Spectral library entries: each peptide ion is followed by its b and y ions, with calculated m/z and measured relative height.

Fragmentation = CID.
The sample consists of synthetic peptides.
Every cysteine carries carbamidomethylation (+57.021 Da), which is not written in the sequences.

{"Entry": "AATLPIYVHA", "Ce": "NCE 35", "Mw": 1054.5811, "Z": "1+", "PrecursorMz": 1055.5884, "peakList": {"326.182": [2, "y3+"], "489.246": [17, "y4+"], "567.350": [3, "b6+"], "699.382": [78, "y6+"], "730.413": [6, "b7+"], "812.466": [16, "y7+"], "829.482": [12, "b8+"], "913.514": [11, "y8+"], "966.541": [100, "b9+"], "984.551": [8, "y9+"]}}

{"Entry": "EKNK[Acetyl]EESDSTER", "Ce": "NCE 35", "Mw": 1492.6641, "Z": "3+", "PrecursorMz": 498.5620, "peakList": {"175.119": [7, "y1+"], "203.108": [14, "y3++"], "246.624": [8, "y4++"], "258.145": [8, "b2+"], "304.162": [30, "y2+"], "336.172": [6, "b5++"], "347.654": [30, "y6++"], "372.188": [6, "b3+"], "400.693": [34, "b6++"], "405.209": [46, "y3+"], "412.175": [36, "y7++"], "444.209": [17, "b7++"], "476.696": [23, "y8++"], "492.241": [100, "y4+"], "501.722": [14, "b8++"], "542.293": [5, "b4+"], "545.238": [12, "b9++"], "561.749": [5, "y9++"], "595.762": [3, "b10++"], "607.268": [71, "y5+"], "618.771": [42, "y10++"], "660.284": [3, "b11++"], "671.336": [6, "b5+"], "682.818": [4, "y11++"], "694.300": [74, "y6+"], "800.378": [6, "b6+"], "823.343": [21, "y7+"], "887.411": [1, "b7+"]}}

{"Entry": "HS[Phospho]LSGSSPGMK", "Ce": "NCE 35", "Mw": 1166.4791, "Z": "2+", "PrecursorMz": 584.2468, "peakList": {"260.133": [3, "y5++"], "278.153": [9, "y2+"], "303.649": [6, "y6++"], "305.065": [36, "b2+"], "325.121": [2, "b6++"], "332.160": [1, "y7++"], "335.175": [9, "y3+"], "417.163": [3, "b8++"], "418.149": [9, "b3+"], "432.228": [100, "y4+"], "445.674": [7, "b9++"], "505.181": [9, "b4+"], "511.194": [10, "b10++"], "515.717": [11, "y10++"], "519.260": [39, "y5+"], "562.202": [34, "b5+"], "606.292": [16, "y6+"], "649.234": [8, "b6+"], "663.313": [44, "y7+"], "736.266": [20, "b7+"], "750.345": [81, "y8+"], "833.319": [2, "b8+"], "863.429": [73, "y9+"], "890.340": [13, "b9+"], "1021.381": [17, "b10+"], "1030.427": [45, "y10+"]}}

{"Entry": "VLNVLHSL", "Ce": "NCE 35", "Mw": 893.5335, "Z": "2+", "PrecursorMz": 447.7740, "peakList": {"213.160": [32, "b2+"], "219.134": [5, "y2+"], "327.203": [12, "b3+"], "338.711": [2, "b6++"], "341.698": [3, "y6++"], "356.193": [9, "y3+"], "382.227": [4, "b7++"], "398.240": [11, "y7++"], "426.271": [20, "b4+"], "469.277": [28, "y4+"], "539.355": [4, "b5+"], "568.345": [16, "y5+"], "676.414": [7, "b6+"], "682.388": [100, "y6+"], "763.446": [2, "b7+"], "795.472": [5, "y7+"]}}

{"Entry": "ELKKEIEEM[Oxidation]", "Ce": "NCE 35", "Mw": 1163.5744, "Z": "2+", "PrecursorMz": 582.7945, "peakList": {"295.096": [14, "y2+"], "424.138": [14, "y3+"], "461.731": [29, "y7++"], "499.324": [29, "b4+"], "500.271": [43, "b8++"], "518.273": [100, "y8++"], "537.222": [14, "y4+"], "741.451": [43, "b6+"], "794.360": [43, "y6+"], "870.493": [29, "b7+"], "922.455": [43, "y7+"], "999.536": [29, "b8+"]}}

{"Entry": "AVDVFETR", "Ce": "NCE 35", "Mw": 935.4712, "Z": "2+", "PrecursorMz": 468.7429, "peakList": {"171.113": [23, "b2+"], "175.119": [2, "y1+"], "276.167": [8, "y2+"], "286.140": [23, "b3+"], "383.690": [3, "y6++"], "385.208": [40, "b4+"], "405.209": [19, "y3+"], "433.224": [9, "y7++"], "532.277": [12, "b5+"], "552.278": [76, "y4+"], "651.346": [20, "y5+"], "661.319": [5, "b6+"], "762.367": [3, "b7+"], "766.373": [100, "y6+"]}}

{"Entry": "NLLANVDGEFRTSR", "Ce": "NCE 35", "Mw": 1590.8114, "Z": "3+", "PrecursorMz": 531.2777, "peakList": {"228.134": [8, "b2+"], "341.218": [10, "b3+"], "412.255": [2, "b4+"], "426.720": [2, "y7++"], "484.233": [4, "y8++"], "590.789": [9, "y10++"], "625.367": [1, "b6+"], "626.307": [31, "y11++"], "682.849": [100, "y12++"]}}

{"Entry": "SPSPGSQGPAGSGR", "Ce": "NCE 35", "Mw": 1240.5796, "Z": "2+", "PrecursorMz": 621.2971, "peakList": {"185.092": [3, "b2+"], "232.140": [1, "y2+"], "272.124": [4, "b3+"], "319.172": [1, "y3+"], "376.194": [5, "y4+"], "408.702": [2, "y9++"], "485.739": [100, "y11++"], "513.230": [1, "b6+"], "529.255": [60, "y12++"], "544.284": [9, "y6+"], "577.781": [8, "y13++"], "601.305": [24, "y7+"], "641.289": [3, "b7+"], "698.310": [1, "b8+"], "729.364": [8, "y8+"], "816.396": [8, "y9+"], "866.400": [2, "b10+"], "873.417": [7, "y10+"], "970.470": [28, "y11+"], "1057.502": [8, "y12+"]}}

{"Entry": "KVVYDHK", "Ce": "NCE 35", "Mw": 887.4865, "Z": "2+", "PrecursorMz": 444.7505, "peakList": {"147.113": [7, "y1+"], "228.171": [13, "b2+"], "284.172": [64, "y2+"], "327.239": [5, "b3+"], "331.169": [2, "y5++"], "371.698": [3, "b6++"], "380.703": [7, "y6++"], "399.199": [6, "y3+"], "490.302": [2, "b4+"], "562.262": [10, "y4+"], "605.329": [100, "b5+"], "661.330": [40, "y5+"], "742.388": [36, "b6+"], "760.399": [53, "y6+"]}}